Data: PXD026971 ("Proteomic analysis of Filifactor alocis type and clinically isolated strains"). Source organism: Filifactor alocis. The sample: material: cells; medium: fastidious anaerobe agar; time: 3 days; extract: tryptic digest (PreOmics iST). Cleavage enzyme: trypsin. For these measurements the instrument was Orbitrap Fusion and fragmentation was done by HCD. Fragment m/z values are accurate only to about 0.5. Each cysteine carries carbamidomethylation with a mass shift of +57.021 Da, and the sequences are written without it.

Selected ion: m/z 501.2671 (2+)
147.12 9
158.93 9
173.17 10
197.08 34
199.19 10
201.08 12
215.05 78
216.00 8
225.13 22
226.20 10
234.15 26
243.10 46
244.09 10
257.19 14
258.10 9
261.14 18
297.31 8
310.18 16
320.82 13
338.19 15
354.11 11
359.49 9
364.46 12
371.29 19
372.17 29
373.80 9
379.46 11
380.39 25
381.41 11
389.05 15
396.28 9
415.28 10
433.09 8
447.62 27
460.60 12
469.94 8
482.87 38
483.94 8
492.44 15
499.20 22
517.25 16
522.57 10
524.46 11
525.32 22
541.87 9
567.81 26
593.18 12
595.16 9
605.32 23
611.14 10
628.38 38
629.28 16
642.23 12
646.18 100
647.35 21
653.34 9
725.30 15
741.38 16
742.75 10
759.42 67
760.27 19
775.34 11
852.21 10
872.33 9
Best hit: ELIEQQNK [99%]
Chemical formula: C42H72N12O16
Monoisotopic mass: 1000.5189 Da
Error: +0.7 ppm
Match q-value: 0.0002
Protein's organism: Filifactor alocis
Stretches of unproven order: none
Fragment assignments: y1 at 147.12; a2 at 215.05; b2-H2O at 225.13; b2 at 243.10; y2 at 261.14; b3-H2O at 338.19; y3-NH3 at 372.17; y6^2+ at 380.39; prec-H2O^2+ at 492.44; y4 at 517.25; y5 at 646.18; y5 iso1 at 647.35; b6 at 741.38; y6 at 759.42; y6 iso1 at 760.27; y7 at 872.33